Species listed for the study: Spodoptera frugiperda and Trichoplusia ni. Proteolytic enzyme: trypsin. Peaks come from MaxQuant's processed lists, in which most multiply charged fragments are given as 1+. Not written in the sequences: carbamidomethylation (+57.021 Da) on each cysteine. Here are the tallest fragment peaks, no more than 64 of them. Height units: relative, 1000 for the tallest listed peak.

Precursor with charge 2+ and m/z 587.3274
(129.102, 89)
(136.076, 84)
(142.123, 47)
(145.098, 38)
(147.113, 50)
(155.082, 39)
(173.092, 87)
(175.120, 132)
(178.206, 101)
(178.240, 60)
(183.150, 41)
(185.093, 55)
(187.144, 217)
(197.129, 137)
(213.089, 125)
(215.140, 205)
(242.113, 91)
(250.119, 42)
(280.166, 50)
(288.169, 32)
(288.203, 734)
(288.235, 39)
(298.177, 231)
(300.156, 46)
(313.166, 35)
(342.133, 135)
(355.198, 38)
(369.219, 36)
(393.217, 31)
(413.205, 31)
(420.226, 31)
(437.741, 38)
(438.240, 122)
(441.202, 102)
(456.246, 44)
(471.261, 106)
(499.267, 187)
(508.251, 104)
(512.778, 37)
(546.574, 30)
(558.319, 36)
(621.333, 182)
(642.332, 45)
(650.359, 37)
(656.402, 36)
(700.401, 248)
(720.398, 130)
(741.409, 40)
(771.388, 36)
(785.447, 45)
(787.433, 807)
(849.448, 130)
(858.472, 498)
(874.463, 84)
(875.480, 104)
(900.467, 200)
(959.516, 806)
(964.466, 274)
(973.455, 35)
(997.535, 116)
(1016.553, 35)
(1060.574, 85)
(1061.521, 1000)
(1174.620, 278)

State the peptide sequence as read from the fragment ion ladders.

The 2+ precursor ion, m/z 587.3274, has neutral mass 1172.640 Da.

y series | from C-terminus | start H2O + H+ (19.018):
y1 175.120: +156.102 = R
y2 288.203: +113.083 = L/I
y(n) 700.401: +412.198 = a gap, left open
y(n) 787.433: +87.032 = S
y(n) 858.472: +71.039 = A
y(n) 959.516: +101.044 = T
y(n) 1060.574: +101.058 = T
Intact peptide (MH+) less the final y ion: 113.07 = L/I

Sequence with mass gaps: LTTAS<gap 412.198>LR. Mass does not tell L from I, so L stands for either.

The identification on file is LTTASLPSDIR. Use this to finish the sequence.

412.198: LPSD, 412.196 by calculation
Whole peptide: calculated 1172.640 Da, measured 1172.640.

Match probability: 0.99
Fragment ions: {"787.43": "y7", "959.52": "y9", "288.20": "y2", "858.47": "y8", "700.40": "y6", "298.18": "b3-H2O", "187.14": "a2", "215.14": "b2", "197.13": "b2-H2O", "175.12": "y1", "471.26": "y9-H2O++", "173.09": "internal-TA", "1060.57": "y10", "185.09": "internal-PS", "456.25": "b5-H2O", "155.08": "internal-TA-H2O", "145.10": "internal-TA-CO", "369.22": "b4-H2O", "413.21": "internal-LPSD"}